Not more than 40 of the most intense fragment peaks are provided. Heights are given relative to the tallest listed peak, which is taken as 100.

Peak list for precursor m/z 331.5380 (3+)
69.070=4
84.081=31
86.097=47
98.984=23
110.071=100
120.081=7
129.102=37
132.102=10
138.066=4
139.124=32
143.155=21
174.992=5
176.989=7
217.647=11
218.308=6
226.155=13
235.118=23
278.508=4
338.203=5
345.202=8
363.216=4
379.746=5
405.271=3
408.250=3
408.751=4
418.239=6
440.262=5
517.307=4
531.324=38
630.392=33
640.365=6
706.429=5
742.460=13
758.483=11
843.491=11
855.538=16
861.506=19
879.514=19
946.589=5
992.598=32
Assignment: HPKVGRVSI
Confidence: 0.99
Theoretical neutral mass: 991.5927 Da
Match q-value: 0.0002
Taxon: Homo sapiens
Precursor neutral mass: 991.592 Da
Residues the ladder does not order: G5-R6, V7-S8
Assigned peaks:
| m/z | ion |
|---|---|
| 84.081 | immonium K-NH3 |
| 86.097 | immonium L/I |
| 110.071 | immonium H |
| 132.102 | y1 |
| 226.155 | internal PK |
| 235.118 | b2 |
| 338.203 | b6^2 |
| 345.202 | b3-H2O |
| 363.216 | b3 |
| 379.746 | y7^2 |
| 531.324 | y5 |
| 630.392 | y6 |
| 758.483 | y7 |
| 843.491 | b8-H2O |
| 855.538 | y8 |
| 861.506 | b8 |
| 992.598 | parent |

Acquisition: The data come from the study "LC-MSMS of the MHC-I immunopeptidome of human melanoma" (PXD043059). In terms of species, the sample is from Homo sapiens. The sample: extract: MHC class I immunoprecipitated peptides. The peptides went into the measurement without being digested by a protease. Note that the instrument was orbitrap.